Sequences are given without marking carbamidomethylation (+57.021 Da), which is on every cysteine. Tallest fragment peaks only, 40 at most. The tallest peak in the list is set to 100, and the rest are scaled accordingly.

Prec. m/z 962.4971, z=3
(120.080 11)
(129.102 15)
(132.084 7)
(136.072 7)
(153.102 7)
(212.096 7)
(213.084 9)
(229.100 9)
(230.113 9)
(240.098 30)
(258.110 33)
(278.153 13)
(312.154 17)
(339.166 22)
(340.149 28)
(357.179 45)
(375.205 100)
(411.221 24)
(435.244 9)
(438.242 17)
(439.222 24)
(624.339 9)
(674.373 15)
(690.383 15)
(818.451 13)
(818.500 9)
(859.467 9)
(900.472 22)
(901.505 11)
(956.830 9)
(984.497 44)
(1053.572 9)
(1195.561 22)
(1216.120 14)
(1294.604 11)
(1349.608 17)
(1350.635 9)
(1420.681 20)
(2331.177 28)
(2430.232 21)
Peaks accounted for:
278.153  y2
375.205  y3
674.373  y5
1420.681  y12
984.497  y17^2+
2331.177  y20
2430.232  y21
258.110  b2
357.179  b3
129.102  y1-H2O
240.098  b2-H2O
339.166  b3-H2O
340.149  b3-NH3
438.242  b4-H2O
439.222  b4-NH3
624.339  b6-H2O
900.472  b8-H2O
859.467  b16-H2O^2+
230.113  a2
956.830  parent-NH3^3+
229.100  internal PM
Candidates, best first:
1. QEVVVSYLPLSHIAAQMMDVWIPMK (fairly high, 90%)
Elemental formula: C132H209N31O35S3; Error: +0.2 ppm; Matched intensity: 69%; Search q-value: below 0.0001; Neutral mass: 2884.469 Da

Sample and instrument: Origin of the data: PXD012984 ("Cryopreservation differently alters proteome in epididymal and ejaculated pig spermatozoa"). Sample: Sus scrofa domesticus. Sample details: material: spermatozoa. The sample was digested using trypsin. Run on TripleTOF 5600.